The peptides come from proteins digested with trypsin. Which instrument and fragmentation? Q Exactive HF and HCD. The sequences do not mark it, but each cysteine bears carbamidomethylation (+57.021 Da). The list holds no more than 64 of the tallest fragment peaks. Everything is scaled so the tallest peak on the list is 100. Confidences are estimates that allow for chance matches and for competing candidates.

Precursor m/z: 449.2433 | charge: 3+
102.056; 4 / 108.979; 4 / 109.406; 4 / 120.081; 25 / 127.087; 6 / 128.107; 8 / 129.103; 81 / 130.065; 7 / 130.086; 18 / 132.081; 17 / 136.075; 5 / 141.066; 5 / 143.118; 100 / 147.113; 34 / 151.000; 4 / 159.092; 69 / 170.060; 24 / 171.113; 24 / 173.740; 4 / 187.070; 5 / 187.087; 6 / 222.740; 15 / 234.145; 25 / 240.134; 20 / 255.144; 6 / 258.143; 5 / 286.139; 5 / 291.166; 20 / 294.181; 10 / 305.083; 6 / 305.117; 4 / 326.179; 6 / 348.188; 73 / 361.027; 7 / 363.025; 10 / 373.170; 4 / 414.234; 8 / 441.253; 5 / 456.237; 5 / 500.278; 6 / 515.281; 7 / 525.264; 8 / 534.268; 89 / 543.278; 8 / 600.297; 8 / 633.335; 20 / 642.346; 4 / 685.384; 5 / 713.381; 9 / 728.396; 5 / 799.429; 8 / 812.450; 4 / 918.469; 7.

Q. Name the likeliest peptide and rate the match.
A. GIEKDGLVWGGSK
Confidence in the match: near certain

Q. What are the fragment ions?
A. 102.056 (immonium E), 129.103 (y1-18), 130.086 (y1-17), 143.118 (a2), 147.113 (y1), 159.092 (immonium W), 171.113 (b2), 234.145 (y2), 240.134 (internal EK-18), 258.143 (internal EK), 286.139 (internal DGL), 291.166 (y3), 348.188 (y4), 373.170 (internal EKD), 414.234 (internal KDGL), 515.281 (a5), 525.264 (b5-18), 534.268 (y5), 543.278 (b5), 600.297 (b6), 633.335 (y6), 685.384 (a7), 713.381 (b7), 812.450 (b8), 918.469 (y9)

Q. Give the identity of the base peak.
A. The peak at m/z 143.118 is assigned to a2, which represents the first 2 residues (GI), charge 1+, minus CO.